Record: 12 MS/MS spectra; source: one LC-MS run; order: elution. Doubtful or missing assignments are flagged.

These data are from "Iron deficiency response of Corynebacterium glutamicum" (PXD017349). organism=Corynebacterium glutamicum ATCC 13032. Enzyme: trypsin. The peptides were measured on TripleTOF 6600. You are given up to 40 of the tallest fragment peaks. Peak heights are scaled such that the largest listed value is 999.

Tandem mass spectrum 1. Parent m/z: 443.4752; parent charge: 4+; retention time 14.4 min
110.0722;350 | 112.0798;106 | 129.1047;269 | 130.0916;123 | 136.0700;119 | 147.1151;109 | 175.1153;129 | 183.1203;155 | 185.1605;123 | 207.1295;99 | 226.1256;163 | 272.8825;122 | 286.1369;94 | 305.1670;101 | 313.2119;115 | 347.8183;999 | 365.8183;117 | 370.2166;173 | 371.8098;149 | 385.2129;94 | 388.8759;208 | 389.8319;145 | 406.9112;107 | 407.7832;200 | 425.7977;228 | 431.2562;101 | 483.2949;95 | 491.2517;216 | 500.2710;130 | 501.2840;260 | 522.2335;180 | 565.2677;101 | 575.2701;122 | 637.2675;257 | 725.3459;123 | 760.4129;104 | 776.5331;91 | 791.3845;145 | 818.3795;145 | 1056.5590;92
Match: EVRDTSMKVPHGETGK - fairly confident
Mass error: -0.8 ppm
Matched intensity: 13%
Fragment annotation:
- imm H, 110.0722
- y5, 491.2517
- y7, 725.3459
- y1, 147.1151
- b3, 385.2129

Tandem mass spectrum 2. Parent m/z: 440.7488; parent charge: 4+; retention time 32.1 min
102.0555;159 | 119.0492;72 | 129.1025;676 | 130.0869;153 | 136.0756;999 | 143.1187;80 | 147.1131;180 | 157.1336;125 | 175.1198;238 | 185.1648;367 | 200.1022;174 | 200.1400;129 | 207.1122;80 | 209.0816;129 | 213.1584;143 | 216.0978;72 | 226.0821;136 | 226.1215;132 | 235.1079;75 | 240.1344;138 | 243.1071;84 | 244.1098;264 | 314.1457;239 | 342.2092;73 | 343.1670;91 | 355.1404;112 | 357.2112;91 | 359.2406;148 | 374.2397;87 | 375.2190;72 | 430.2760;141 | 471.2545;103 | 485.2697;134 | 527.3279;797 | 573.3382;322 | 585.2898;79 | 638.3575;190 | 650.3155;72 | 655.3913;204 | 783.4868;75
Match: TKYAEGIVDKQPAAIR - fairly confident
Mass error: +1.8 ppm
Matched intensity: 44%
Fragment annotation:
- imm Y, 136.0756
- y5, 527.3279
- y1, 175.1198
- y6, 655.3913
- y6-NH3, 638.3575
- imm E, 102.0555
- y3, 359.2406
- y4, 430.2760
- int PAA, 240.1344
- int VDKQ, 471.2545
- y7, 783.4868
- y3-NH3, 342.2092
- b6, 650.3155

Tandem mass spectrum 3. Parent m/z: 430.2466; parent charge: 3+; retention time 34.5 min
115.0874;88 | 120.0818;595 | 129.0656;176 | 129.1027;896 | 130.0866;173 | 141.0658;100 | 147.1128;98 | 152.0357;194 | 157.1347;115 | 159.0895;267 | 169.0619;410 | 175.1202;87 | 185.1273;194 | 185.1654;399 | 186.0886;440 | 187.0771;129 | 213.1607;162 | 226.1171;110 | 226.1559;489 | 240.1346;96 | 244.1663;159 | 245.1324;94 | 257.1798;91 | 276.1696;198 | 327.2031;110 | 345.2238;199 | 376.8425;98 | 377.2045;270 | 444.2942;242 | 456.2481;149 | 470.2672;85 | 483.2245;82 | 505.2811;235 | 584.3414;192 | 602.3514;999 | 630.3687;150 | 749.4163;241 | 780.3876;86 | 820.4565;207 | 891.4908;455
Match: GQVIAAFPKTEK - confident
Mass error: -0.6 ppm
Matched intensity: 69%
Fragment annotation:
- y5, 602.3514
- y1-H2O, 129.1027
- imm F, 120.0818
- int PK, 226.1559
- y8, 891.4908
- b2, 186.0886
- b2-NH3, 169.0619
- int VI-CO, 185.1654
- y3, 377.2045
- y6, 749.4163
- y7, 820.4565
- int IA, 185.1273
- y5-H2O, 584.3414
- y1-NH3, 130.0866
- int VI, 213.1607
- int PKTE, 456.2481
- int IA-CO, 157.1347
- int PKT, 327.2031
- y1, 147.1128

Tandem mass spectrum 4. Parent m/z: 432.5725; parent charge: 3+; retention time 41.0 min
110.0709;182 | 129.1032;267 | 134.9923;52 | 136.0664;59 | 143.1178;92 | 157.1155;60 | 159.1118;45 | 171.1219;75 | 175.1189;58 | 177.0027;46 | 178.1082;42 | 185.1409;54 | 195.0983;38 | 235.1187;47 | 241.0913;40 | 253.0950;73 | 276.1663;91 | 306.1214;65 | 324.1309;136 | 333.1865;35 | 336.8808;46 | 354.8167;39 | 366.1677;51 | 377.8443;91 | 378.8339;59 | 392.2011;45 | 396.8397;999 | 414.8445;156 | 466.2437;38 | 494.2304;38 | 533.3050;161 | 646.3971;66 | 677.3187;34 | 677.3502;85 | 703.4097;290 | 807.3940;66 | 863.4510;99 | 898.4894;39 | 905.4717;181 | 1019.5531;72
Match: VGLEGHGISIASR - fairly confident
Mass error: -2.8 ppm
Matched intensity: 28%
Fragment annotation:
- y7, 703.4097
- a2, 129.1032
- imm H, 110.0709
- y5, 533.3050
- int EGH, 324.1309
- int EGH-H2O, 306.1214
- y1, 175.1189
- y3, 333.1865

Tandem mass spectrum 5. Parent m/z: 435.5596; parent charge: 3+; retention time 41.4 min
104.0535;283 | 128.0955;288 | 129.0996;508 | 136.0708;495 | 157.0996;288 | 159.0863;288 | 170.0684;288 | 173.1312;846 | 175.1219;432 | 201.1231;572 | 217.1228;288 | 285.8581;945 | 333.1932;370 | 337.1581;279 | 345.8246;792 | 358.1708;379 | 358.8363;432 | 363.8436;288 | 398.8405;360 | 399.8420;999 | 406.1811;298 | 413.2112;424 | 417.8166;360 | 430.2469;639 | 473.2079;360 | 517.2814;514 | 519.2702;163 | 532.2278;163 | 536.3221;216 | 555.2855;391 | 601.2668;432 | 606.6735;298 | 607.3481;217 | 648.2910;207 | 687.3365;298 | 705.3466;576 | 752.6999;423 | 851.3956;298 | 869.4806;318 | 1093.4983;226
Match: SIASQIGMSPSAR - confident
Mass error: +1.2 ppm
Matched intensity: 24%
Fragment annotation:
- a2, 173.1312
- y4, 430.2469
- y7, 705.3466
- y5, 517.2814
- y1, 175.1219
- y3, 333.1932
- y7-H2O, 687.3365
- imm M, 104.0535

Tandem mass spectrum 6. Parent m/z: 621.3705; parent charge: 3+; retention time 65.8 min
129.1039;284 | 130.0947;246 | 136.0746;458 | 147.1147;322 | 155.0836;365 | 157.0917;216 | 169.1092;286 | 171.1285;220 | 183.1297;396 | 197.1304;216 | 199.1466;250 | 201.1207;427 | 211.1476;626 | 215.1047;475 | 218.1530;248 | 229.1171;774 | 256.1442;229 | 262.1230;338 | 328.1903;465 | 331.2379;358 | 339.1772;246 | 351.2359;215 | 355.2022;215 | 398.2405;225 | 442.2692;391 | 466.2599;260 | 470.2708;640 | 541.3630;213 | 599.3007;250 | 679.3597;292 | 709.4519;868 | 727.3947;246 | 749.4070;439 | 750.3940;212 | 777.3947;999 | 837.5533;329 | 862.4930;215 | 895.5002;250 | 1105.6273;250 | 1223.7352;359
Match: IDVVPGTTLEKPAPLIAK - fairly confident
Mass error: -1.5 ppm
Matched intensity: 30%
Fragment annotation:
- y7, 709.4519
- b2, 229.1171
- b3, 328.1903
- a2, 201.1207
- y3, 331.2379
- y8, 837.5533
- y1, 147.1147
- y1-H2O, 129.1039
- y2, 218.1530
- y5, 541.3630

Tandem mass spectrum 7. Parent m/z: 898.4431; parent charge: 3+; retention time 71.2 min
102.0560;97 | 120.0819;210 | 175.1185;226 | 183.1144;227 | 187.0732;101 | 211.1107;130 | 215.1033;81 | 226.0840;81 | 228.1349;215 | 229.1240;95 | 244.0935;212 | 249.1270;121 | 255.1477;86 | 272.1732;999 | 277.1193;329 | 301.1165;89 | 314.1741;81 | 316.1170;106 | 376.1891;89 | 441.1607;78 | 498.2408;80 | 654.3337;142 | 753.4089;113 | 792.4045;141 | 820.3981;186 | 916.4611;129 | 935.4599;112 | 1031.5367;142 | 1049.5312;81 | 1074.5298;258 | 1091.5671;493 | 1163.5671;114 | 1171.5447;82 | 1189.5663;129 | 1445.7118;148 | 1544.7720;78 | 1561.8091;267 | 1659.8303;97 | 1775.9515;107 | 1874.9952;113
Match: INEGEFEVVDVGSLNGTYVNREPR - fairly confident
Mass error: -0.7 ppm
Matched intensity: 75%
Fragment annotation:
- y2, 272.1732
- y9, 1091.5671
- int EF, 277.1193
- y14, 1561.8091
- y9-NH3, 1074.5298
- y1, 175.1185
- b2, 228.1349
- int NE, 244.0935
- imm F, 120.0819
- y13-NH3, 1445.7118
- y5-NH3, 654.3337
- b2-NH3, 211.1107
- y7-NH3, 916.4611
- y6-NH3, 753.4089
- y17, 1874.9952
- int EGE, 316.1170
- int EG, 187.0732
- imm E, 102.0560
- y15-NH3, 1659.8303
- int FEV, 376.1891
- int NEG, 301.1165
- y2-NH3, 255.1477
- int NE-H2O, 226.0840
- int VVD, 314.1741
- int VD, 215.1033
- y14-NH3, 1544.7720

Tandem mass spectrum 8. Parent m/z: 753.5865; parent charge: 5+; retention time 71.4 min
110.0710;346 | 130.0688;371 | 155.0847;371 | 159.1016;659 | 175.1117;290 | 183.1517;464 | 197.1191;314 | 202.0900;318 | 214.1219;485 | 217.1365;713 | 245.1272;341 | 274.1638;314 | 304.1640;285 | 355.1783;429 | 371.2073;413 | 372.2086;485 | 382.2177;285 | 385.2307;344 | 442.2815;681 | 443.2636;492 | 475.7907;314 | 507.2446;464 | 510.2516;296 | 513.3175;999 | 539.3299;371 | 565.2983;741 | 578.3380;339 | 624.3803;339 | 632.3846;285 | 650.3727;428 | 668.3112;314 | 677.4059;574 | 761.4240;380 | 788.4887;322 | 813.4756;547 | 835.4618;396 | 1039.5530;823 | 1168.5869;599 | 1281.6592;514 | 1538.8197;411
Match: VNSVAPGPFWTPLQPSHGQPQEKIEGFGQHAPIGR - fairly confident
Mass error: -1.5 ppm
Matched intensity: 31%
Fragment annotation:
- y5, 513.3175
- y10, 1039.5530
- y4, 442.2815
- y11, 1168.5869
- b2, 214.1219
- y6, 650.3727
- y14, 1538.8197
- y8, 835.4618
- imm H, 110.0710
- b4-H2O, 382.2177

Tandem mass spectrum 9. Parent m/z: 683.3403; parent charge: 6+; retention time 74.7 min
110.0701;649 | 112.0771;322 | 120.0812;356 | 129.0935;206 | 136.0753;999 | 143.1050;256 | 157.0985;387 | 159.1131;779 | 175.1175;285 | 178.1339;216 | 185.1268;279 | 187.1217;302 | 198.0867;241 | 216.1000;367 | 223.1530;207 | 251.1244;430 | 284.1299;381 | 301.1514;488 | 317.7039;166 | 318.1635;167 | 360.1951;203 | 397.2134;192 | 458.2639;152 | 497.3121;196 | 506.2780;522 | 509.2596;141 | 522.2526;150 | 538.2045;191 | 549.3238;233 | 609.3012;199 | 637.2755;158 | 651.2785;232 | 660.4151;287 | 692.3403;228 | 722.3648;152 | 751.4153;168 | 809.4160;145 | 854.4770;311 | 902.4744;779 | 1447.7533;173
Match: SVNTIVNNDGHLVGYNTDYTAVYHLLEEHRVNPNAR - tentative
Fragment annotation:
- imm Y, 136.0753
- a2, 159.1131
- imm H, 110.0701
- b3, 301.1514
- y1, 175.1175
- y3, 360.1951
- y12, 1447.7533

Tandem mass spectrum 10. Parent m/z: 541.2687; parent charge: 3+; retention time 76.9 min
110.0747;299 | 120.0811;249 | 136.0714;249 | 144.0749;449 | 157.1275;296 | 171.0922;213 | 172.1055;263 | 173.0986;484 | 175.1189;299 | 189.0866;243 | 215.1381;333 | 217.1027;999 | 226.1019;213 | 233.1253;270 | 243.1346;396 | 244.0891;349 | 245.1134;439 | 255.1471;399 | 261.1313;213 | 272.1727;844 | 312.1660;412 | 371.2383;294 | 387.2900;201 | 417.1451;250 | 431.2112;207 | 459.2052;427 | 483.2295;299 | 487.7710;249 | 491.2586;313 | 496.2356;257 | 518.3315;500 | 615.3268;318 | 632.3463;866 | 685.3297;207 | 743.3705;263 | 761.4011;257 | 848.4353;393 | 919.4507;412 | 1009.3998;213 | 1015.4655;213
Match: DTLEMIASENFVPR - confident
Mass error: +1.5 ppm
Matched intensity: 40%
Fragment annotation:
- y5, 632.3463
- y2, 272.1727
- b4, 459.2052
- y8, 919.4507
- y2-NH3, 255.1471
- y7, 848.4353
- y5-NH3, 615.3268
- y1, 175.1189
- y3, 371.2383
- y6-H2O, 743.3705
- y6, 761.4011
- imm F, 120.0811
- a2, 189.0866
- a4, 431.2112
- b6-H2O, 685.3297

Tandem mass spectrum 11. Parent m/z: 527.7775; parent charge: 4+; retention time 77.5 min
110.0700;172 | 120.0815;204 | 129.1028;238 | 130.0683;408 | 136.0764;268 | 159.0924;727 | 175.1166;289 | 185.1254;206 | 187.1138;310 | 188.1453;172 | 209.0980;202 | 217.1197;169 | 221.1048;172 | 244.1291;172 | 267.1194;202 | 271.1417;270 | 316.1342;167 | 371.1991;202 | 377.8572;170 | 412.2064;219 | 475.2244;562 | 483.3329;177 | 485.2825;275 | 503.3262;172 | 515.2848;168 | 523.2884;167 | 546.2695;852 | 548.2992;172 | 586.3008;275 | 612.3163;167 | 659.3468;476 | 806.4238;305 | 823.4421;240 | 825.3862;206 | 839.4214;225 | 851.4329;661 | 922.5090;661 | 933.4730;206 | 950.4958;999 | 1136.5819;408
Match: NVDRTPPAVWEALLAGNER - fairly confident
Mass error: -0.1 ppm
Matched intensity: 52%
Fragment annotation:
- b9, 950.4958
- y5, 546.2695
- imm W, 159.0924
- b8, 851.4329
- a9, 922.5090
- y4, 475.2244
- y6, 659.3468
- b10, 1136.5819
- y1, 175.1166
- b5, 586.3008
- a8, 823.4421
- b9-NH3, 933.4730

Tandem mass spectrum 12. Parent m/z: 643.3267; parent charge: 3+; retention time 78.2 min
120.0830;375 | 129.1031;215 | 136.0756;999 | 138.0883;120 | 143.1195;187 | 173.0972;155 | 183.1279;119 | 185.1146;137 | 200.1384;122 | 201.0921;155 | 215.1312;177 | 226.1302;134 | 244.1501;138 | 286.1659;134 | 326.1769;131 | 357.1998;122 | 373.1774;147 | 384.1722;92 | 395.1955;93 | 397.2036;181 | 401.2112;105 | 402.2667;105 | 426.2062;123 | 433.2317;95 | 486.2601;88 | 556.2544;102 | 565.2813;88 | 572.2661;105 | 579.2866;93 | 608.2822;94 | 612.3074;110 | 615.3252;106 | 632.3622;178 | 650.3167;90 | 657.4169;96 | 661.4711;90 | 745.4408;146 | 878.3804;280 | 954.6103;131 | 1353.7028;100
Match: AEAKEDSFYAALETALAK - tentative
Fragment annotation:
- imm Y, 136.0756
- imm F, 120.0830
- b8, 878.3804
- y1-H2O, 129.1031
- y6, 632.3622
- y7, 745.4408
- y2-H2O, 200.1384
- y6-NH3, 615.3252
- y4, 402.2667